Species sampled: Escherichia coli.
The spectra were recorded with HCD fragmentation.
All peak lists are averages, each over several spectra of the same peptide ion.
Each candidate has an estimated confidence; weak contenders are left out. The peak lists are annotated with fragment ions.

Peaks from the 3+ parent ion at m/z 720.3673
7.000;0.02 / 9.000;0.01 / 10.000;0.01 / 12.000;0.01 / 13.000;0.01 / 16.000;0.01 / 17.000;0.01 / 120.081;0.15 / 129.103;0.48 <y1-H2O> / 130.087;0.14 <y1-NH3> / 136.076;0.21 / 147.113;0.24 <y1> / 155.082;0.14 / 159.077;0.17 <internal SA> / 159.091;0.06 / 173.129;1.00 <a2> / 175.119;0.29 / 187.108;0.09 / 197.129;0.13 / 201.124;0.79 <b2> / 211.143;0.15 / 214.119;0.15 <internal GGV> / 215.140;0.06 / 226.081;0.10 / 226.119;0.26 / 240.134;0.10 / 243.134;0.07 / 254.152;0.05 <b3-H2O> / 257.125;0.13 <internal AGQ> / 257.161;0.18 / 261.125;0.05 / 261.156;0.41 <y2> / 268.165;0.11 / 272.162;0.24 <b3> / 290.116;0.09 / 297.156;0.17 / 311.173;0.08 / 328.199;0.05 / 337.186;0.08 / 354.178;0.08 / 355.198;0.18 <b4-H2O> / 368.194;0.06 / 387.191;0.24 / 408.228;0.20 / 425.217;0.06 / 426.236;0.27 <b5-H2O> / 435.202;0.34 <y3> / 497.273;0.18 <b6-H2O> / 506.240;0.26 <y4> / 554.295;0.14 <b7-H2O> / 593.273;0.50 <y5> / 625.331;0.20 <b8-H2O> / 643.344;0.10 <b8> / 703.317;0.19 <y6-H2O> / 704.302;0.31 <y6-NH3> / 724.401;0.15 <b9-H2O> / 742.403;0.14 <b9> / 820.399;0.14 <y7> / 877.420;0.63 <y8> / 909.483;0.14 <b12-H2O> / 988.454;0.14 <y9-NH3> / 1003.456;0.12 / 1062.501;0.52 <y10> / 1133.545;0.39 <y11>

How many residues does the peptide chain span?
A total of 24 residues.

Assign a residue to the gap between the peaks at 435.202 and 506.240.
Subtraction gives 71.038, which matches the residue mass of alanine (A) (71.037).

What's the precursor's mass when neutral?
It is 2158.080 Da, since (m/z − 1.00728) × 3 gives that value.

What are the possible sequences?
SLATAAGAVAGGVAGQGVQSAM[Carbamyl]NK (very strong)

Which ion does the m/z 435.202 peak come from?
m/z 435.202 is y3: the last 3 residues (MNK), charge 1+.

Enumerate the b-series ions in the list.
b2, b3, b8 and b9.

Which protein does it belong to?
Outer membrane lipoprotein SlyB (slyB, P0A905), residues 85 to 108.